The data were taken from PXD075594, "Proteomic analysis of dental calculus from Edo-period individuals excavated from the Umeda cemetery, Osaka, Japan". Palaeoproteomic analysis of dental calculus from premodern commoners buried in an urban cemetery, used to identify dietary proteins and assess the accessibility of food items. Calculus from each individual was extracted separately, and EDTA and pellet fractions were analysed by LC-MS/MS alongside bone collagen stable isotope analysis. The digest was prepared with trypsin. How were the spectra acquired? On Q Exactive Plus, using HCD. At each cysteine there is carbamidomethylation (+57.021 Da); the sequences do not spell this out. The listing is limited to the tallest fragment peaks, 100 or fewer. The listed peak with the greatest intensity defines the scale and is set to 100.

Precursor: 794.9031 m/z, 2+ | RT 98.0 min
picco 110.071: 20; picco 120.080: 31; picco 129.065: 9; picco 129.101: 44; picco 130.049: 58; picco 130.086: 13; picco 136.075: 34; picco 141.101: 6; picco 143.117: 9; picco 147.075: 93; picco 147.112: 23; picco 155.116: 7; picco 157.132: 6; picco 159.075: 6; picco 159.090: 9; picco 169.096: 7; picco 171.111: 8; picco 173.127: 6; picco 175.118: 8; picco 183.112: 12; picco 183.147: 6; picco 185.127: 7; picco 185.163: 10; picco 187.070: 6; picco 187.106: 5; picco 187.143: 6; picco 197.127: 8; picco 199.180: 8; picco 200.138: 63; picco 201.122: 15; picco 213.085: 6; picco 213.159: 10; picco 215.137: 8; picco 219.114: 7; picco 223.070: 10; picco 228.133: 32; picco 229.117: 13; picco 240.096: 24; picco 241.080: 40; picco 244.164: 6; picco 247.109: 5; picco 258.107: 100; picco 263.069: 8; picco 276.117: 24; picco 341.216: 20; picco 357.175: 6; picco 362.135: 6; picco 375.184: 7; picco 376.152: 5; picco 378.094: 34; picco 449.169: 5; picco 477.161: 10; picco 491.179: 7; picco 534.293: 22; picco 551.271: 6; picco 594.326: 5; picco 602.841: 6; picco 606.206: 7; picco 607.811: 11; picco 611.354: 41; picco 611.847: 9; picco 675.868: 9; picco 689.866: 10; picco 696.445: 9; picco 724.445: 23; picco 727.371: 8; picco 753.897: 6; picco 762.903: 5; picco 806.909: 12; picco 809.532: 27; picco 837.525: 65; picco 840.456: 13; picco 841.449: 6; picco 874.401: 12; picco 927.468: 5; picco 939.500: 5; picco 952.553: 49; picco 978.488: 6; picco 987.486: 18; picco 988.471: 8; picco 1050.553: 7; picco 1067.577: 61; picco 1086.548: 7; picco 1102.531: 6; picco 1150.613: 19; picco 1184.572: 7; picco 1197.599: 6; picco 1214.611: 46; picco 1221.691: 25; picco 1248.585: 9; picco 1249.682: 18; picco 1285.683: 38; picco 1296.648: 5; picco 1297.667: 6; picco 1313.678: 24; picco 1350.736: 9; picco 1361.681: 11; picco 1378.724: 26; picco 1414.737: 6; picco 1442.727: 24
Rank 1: NLLNRIIDDM[Oxidation]VEQ - 99%
Calculated monoisotopic mass: 1587.7927 Da; Intensity explained: 63%; Bonds covered: 10 of 12; Residues the ladder does not order: N1-L2, N4-R5
Annotated peaks: [(129.065, "y(1)-H2O"), (130.049, "y(1)-NH3"), (147.075, "y(1)"), (200.138, "a(2)"), (201.122, "internal ID-CO"), (219.114, "internal M[Oxidation]V-CO"), (228.133, "b(2)"), (229.117, "internal ID"), (247.109, "internal M[Oxidation]V"), (258.107, "y(2)-H2O"), (263.069, "internal DM[Oxidation]"), (276.117, "y(2)"), (341.216, "b(3)"), (357.175, "y(3)-H2O"), (362.135, "internal DM[Oxidation]V"), (375.184, "y(3)"), (376.152, "internal M[Oxidation]VE"), (378.094, "internal DDM[Oxidation]"), (477.161, "internal DDM[Oxidation]V"), (491.179, "internal IDDM[Oxidation]"), (534.293, "b(9)^2"), (594.326, "b(5)-NH3"), (607.811, "b(10)^2"), (611.354, "b(5)"), (696.445, "a(6)"), (724.445, "b(6)"), (762.903, "precursor-CH4SO^2"), (809.532, "a(7)"), (837.525, "b(7)"), (952.553, "b(8)"), (1050.553, "b(9)-NH3"), (1067.577, "b(9)"), (1150.613, "b(10)-CH4SO"), (1214.611, "b(10)"), (1248.585, "y(10)"), (1249.682, "b(11)-CH4SO"), (1285.683, "a(11)"), (1296.648, "b(11)-NH3"), (1297.667, "y(11)-CH4SO"), (1313.678, "b(11)"), (1378.724, "b(12)-CH4SO"), (1442.727, "b(12)")]